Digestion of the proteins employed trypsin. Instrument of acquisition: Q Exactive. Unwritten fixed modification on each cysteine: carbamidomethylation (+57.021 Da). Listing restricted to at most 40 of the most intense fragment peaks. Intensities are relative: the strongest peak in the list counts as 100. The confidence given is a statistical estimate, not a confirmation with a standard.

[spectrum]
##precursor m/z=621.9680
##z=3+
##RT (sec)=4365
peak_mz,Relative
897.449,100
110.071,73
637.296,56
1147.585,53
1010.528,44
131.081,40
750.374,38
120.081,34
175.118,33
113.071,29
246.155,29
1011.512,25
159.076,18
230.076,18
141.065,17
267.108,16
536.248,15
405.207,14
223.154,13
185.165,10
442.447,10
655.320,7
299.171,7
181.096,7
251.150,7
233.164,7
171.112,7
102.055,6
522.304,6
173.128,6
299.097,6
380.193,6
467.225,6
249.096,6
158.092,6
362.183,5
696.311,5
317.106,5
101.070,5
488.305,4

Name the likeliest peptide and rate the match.
GTNDSLEHLFLTMTER, 99%

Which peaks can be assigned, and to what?
  102.06 immonium E
  110.07 immonium H
  120.08 immonium F
  131.08 a2
  141.07 b2-18
  158.09 y1-17
  159.08 b2
  175.12 y1
  223.15 internal-HL-28
  230.08 internal-ND
  249.10 internal-EH-18
  251.15 internal-HL
  267.11 internal-EH
  299.10 internal-NDS-18
  317.11 internal-NDS
  362.18 internal-LEH-18
  380.19 internal-LEH
  405.21 y3
  467.23 internal-SLEH
  536.25 y4
  637.30 y5
  750.37 y6
  897.45 y7
  1010.53 y8
  1147.59 y9